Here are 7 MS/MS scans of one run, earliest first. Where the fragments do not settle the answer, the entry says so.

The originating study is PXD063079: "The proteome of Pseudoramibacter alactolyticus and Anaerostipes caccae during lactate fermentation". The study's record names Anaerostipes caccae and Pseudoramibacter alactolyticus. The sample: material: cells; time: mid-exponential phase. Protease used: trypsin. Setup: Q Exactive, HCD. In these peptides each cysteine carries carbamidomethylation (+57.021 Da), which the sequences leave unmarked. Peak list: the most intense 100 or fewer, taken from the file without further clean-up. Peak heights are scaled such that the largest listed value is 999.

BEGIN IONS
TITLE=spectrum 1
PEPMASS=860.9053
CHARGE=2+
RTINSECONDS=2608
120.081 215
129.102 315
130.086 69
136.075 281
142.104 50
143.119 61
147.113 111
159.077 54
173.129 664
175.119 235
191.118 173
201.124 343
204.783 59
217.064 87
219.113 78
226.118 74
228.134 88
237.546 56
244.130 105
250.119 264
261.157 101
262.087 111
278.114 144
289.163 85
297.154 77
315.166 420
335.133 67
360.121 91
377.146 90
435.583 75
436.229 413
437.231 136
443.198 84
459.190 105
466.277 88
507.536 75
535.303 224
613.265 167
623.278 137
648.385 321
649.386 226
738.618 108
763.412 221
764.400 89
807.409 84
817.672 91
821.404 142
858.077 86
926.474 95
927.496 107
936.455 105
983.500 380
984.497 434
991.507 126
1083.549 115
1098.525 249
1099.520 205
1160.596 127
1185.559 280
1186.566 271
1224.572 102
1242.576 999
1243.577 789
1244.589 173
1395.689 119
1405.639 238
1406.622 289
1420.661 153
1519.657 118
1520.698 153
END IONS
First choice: SLNYGSDGYDLVFNR at M+1
Confidence: 0.99
Annotation: 175.119 y(1), 289.163 y(2), 436.229 y(3), 535.303 y(4), 648.385 y(5), 763.412 y(6), 926.474 y(7), 983.500 y(8), 1098.525 y(9), 1185.559 y(10), 1242.576 y(11), 1405.639 y(12), 201.124 b(2), 315.166 b(3), 1224.572 y(11)-H2O, 297.154 b(3)-H2O, 173.129 a(2), 228.134 LN internal, 250.119 NY-CO internal, 278.114 NY internal, 335.133 NYG internal, 120.081 immonium F, 136.075 immonium Y, 437.231 y(3) M+1, 649.386 y(5) M+1, 984.497 y(8) M+1, 1099.520 y(9) M+1, 1186.566 y(10) M+1, 1243.577 y(11) M+1, 1244.589 y(11) M+2

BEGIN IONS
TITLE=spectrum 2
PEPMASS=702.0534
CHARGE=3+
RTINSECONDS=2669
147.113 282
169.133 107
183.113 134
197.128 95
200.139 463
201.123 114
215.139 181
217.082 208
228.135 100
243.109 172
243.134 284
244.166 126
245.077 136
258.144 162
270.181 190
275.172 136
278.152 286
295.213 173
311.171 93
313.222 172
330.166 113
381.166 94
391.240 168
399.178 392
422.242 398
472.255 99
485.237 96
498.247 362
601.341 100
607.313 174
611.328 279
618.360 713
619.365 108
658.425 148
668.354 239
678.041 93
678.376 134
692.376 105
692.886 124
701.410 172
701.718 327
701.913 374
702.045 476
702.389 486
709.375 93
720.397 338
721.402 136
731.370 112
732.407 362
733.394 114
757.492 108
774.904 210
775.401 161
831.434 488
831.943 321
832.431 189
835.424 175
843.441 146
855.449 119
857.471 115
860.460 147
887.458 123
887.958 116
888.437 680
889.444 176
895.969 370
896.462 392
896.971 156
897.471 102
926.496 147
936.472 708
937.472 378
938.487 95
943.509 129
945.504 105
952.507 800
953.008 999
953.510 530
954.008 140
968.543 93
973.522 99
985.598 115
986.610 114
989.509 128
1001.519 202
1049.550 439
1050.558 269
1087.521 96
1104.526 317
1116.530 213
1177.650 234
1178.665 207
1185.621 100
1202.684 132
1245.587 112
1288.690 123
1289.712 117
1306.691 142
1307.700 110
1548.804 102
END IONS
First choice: AKLEINQEKITDLSELMK at M+1
Confidence: 0.99
Annotation: 147.113 y(1), 278.152 y(2), 391.240 y(3), 607.313 y(5), 720.397 y(6), 835.424 y(7), 936.472 y(8), 1049.550 y(9), 1177.650 y(10), 1306.691 y(11), 1548.804 y(13), 774.904 y(13)++, 831.434 y(14)++, 895.969 y(15)++, 952.507 y(16)++, 678.041 y(17)+++, 200.139 b(2), 313.222 b(3), 926.496 b(8), 692.376 b(12)++, 1288.690 y(11)-H2O, 709.375 y(12)-NH3++, 887.458 y(15)-NH3++, 943.509 y(16)-H2O++, 183.113 b(2)-NH3, 295.213 b(3)-H2O, 701.718 prec+++, 330.166 ITD internal, 485.237 EINQ internal, 678.376 y(17)+++ M+1, 721.402 y(6) M+1, 775.401 y(13)++ M+1, 831.943 y(14)++ M+1, 887.958 y(15)-NH3++ M+1, 937.472 y(8) M+1, 953.008 y(16)++ M+1, 953.510 y(16)++ M+2, 954.008 y(16)++ M+3, 1050.558 y(9) M+1, 1307.700 y(11) M+1

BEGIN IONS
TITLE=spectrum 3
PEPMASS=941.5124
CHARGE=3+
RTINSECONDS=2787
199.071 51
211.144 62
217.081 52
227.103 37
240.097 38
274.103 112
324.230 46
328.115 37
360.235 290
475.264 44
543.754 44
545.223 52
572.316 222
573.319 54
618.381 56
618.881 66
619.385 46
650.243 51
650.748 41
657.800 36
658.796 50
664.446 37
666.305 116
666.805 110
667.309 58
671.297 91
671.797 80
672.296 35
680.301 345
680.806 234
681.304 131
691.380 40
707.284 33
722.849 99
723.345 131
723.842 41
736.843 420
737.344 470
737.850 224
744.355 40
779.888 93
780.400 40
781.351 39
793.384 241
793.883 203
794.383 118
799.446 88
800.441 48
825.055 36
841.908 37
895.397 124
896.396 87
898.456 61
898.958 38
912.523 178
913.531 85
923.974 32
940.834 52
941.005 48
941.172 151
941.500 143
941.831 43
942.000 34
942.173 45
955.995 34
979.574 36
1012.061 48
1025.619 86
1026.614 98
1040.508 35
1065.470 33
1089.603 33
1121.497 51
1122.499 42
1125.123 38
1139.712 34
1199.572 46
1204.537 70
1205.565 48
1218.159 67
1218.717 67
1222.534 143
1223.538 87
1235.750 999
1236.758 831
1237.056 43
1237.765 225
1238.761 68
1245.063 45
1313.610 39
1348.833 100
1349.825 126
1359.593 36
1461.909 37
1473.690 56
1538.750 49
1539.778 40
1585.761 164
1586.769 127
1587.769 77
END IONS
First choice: SGEIGEAHNPETHLIPLILQVPN(deam)GKR at M+2
Confidence: 0.75
Lower-ranked matches: anything else, 0.25
Annotation: 360.235 y(3), 475.264 y(4), 572.316 y(5), 799.446 y(7), 912.523 y(8), 1025.619 y(9), 1235.750 y(11), 618.381 y(11)++, 1348.833 y(12), 1461.909 y(13), 274.103 b(3), 781.351 b(8), 895.397 b(9), 1121.497 b(11), 1222.534 b(12), 1359.593 b(13), 680.301 b(13)++, 736.843 b(14)++, 1585.761 b(15), 793.384 b(15)++, 841.908 b(16)++, 898.456 b(17)++, 1218.717 y(11)-NH3, 1012.061 y(18)-NH3++, 1204.537 b(12)-H2O, 671.297 b(13)-H2O++, 940.834 prec+++, 211.144 IP internal, 227.103 PE internal, 324.230 LIP internal, 691.380 PETHLI internal, 573.319 y(5) M+1, 618.881 y(11)++ M+1, 619.385 y(11)++ M+2, 671.797 b(13)-H2O++ M+1, 672.296 b(13)-H2O++ M+2, 680.806 b(13)++ M+1, 681.304 b(13)++ M+2, 737.344 b(14)++ M+1, 737.850 b(14)++ M+2, 793.883 b(15)++ M+1, 794.383 b(15)++ M+2, 896.396 b(9) M+1, 898.958 b(17)++ M+1, 913.531 y(8) M+1, 941.172 prec+++ M+1, 941.500 prec+++ M+2, 941.831 prec+++ M+3, 1026.614 y(9) M+1, 1122.499 b(11) M+1, 1223.538 b(12) M+1, 1236.758 y(11) M+1, 1237.765 y(11) M+2, 1238.761 y(11) M+3, 1586.769 b(15) M+1, 1587.769 b(15) M+2

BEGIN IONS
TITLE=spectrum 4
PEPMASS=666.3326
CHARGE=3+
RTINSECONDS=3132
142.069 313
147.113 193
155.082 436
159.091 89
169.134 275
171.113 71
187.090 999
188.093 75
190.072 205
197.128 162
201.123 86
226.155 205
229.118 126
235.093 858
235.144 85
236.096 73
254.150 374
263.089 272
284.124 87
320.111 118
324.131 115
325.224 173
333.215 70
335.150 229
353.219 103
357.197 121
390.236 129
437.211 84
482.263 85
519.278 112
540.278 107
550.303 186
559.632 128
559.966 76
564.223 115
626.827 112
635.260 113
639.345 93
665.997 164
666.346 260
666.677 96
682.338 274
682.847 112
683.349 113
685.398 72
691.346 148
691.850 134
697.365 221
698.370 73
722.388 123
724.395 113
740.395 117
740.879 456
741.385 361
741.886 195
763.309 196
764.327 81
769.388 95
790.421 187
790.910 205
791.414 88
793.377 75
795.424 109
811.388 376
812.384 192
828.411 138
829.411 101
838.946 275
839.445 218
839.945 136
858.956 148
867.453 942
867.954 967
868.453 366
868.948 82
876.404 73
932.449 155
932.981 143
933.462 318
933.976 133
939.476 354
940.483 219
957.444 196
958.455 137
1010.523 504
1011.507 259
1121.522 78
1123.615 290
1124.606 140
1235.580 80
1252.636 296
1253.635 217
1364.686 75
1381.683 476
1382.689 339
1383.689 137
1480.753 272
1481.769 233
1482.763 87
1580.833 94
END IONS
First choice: MMGPVVEELAKEYEGSVK at M+1
Confidence: 0.99
Annotation: 147.113 y(1), 333.215 y(3), 390.236 y(4), 519.278 y(5), 682.338 y(6), 811.388 y(7), 939.476 y(8), 1010.523 y(9), 1123.615 y(10), 1252.636 y(11), 626.827 y(11)++, 1381.683 y(12), 691.346 y(12)++, 1480.753 y(13), 740.879 y(13)++, 790.421 y(14)++, 838.946 y(15)++, 559.632 y(15)+++, 867.453 y(16)++, 932.981 y(17)++, 263.089 b(2), 320.111 b(3), 793.377 y(7)-H2O, 1364.686 y(12)-NH3, 858.956 y(16)-NH3++, 235.093 a(2), 665.997 prec+++, 155.082 GP internal, 169.134 PV-CO internal, 197.128 PV internal, 201.123 VE-CO internal, 229.118 VE internal, 254.150 GPV internal, 353.219 GPVV internal, 236.096 a(2) M+1, 559.966 y(15)+++ M+1, 691.850 y(12)++ M+1, 741.385 y(13)++ M+1, 741.886 y(13)++ M+2, 812.384 y(7) M+1, 839.445 y(15)++ M+1, 839.945 y(15)++ M+2, 867.954 y(16)++ M+1, 868.453 y(16)++ M+2, 868.948 y(16)++ M+3, 940.483 y(8) M+1, 1253.635 y(11) M+1, 1382.689 y(12) M+1, 1383.689 y(12) M+2, 1481.769 y(13) M+1, 1482.763 y(13) M+2

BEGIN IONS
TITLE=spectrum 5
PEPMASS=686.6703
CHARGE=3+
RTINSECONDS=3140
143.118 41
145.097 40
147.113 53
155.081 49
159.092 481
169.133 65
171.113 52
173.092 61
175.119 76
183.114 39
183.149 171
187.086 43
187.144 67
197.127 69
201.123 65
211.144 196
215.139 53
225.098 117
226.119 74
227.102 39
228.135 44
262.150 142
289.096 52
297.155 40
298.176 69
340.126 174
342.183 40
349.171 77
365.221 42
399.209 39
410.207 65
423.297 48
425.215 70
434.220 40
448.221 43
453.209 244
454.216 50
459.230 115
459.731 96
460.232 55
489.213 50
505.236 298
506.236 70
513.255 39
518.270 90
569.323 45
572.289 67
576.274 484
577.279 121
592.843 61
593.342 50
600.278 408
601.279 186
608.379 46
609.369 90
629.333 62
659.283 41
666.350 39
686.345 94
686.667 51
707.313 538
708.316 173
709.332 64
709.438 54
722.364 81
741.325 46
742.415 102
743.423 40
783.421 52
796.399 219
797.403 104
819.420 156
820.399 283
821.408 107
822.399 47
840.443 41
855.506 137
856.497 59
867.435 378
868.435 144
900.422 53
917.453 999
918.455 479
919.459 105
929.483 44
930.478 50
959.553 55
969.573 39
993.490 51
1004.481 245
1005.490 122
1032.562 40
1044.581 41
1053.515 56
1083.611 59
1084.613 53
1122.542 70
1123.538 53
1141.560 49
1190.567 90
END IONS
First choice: SHDIFPVAWSPLMAGGESR at M+1
Confidence: 0.99
Annotation: 175.119 y(1), 262.150 y(2), 448.221 y(4), 505.236 y(5), 576.274 y(6), 707.313 y(7), 820.399 y(8), 917.453 y(9), 459.230 y(9)++, 1004.481 y(10), 1190.567 y(11), 225.098 b(2), 340.126 b(3), 453.209 b(4), 600.278 b(5), 349.171 b(6)++, 796.399 b(7), 867.435 b(8), 434.220 b(8)++, 1053.515 b(9), 900.422 y(9)-NH3, 425.215 b(8)-H2O++, 1122.542 b(10)-H2O, 143.118 VA-CO internal, 169.133 PV-CO internal, 171.113 VA internal, 183.149 PL-CO internal, 197.127 PV internal, 211.144 PL internal, 298.176 SPL internal, 342.183 PLM internal, 159.092 immonium W, 454.216 b(4) M+1, 459.731 y(9)++ M+1, 460.232 y(9)++ M+2, 506.236 y(5) M+1, 577.279 y(6) M+1, 601.279 b(5) M+1, 708.316 y(7) M+1, 797.403 b(7) M+1, 821.408 y(8) M+1, 868.435 b(8) M+1, 918.455 y(9) M+1, 919.459 y(9) M+2, 1005.490 y(10) M+1, 1123.538 b(10)-H2O M+1

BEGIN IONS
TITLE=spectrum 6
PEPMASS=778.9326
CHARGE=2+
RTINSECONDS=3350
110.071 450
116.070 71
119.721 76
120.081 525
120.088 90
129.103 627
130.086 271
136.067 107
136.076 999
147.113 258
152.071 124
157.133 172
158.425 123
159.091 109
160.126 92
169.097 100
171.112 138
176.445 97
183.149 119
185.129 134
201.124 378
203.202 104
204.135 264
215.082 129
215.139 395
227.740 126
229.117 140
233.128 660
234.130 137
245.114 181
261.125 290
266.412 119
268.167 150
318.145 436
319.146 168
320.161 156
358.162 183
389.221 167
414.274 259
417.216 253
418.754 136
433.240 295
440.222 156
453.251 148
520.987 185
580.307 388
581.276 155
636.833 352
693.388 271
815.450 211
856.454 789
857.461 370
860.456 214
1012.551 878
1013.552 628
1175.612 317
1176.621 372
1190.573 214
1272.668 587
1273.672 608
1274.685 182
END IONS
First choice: LGIPYGVYIFSQAK at M+1
Confidence: 0.99
Annotation: 147.113 y(1), 433.240 y(4), 580.307 y(5), 693.388 y(6), 856.454 y(7), 1012.551 y(9), 1175.612 y(10), 1272.668 y(11), 636.833 y(11)++, 171.112 b(2), 129.103 y(1)-H2O, 130.086 y(1)-NH3, 201.124 y(2)-NH3, 233.128 PY-CO internal, 261.125 PY internal, 268.167 GIP internal, 318.145 PYG internal, 320.161 YGV internal, 417.216 PYGV internal, 120.081 immonium F, 136.076 immonium Y, 234.130 PY-CO internal M+1, 319.146 PYG internal M+1, 857.461 y(7) M+1, 1013.552 y(9) M+1, 1176.621 y(10) M+1, 1273.672 y(11) M+1, 1274.685 y(11) M+2

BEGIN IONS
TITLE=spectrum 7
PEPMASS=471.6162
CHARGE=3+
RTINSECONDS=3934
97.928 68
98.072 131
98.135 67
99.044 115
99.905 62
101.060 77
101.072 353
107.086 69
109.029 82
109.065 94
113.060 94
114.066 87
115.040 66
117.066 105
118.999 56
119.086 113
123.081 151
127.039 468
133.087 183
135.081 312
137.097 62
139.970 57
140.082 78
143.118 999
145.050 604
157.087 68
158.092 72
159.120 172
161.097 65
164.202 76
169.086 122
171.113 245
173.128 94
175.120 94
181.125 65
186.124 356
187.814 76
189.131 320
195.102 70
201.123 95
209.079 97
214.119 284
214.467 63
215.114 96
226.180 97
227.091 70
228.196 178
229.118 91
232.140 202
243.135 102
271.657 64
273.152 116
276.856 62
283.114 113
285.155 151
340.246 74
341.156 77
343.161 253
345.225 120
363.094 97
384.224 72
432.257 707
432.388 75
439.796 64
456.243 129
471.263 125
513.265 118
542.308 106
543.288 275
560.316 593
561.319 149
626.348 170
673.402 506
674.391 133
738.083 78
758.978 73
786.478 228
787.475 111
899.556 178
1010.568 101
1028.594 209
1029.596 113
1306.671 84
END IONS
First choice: GINVELILQSIGR at M+1
Confidence: 0.99
Annotation: 175.120 y(1), 232.140 y(2), 345.225 y(3), 432.257 y(4), 560.316 y(5), 673.402 y(6), 786.478 y(7), 899.556 y(8), 1028.594 y(9), 171.113 b(2), 285.155 b(3), 384.224 b(4), 513.265 b(5), 626.348 b(6), 158.092 y(1)-NH3, 215.114 y(2)-NH3, 542.308 y(5)-H2O, 543.288 y(5)-NH3, 271.657 y(5)-H2O++, 143.118 a(2), 173.128 SI-CO internal, 186.124 NV-CO internal, 201.123 SI internal, 214.119 NV internal, 229.118 VE internal, 243.135 EL internal, 343.161 NVE internal, 456.243 INVE internal, 101.072 immonium Q, 561.319 y(5) M+1, 787.475 y(7) M+1, 1029.596 y(9) M+1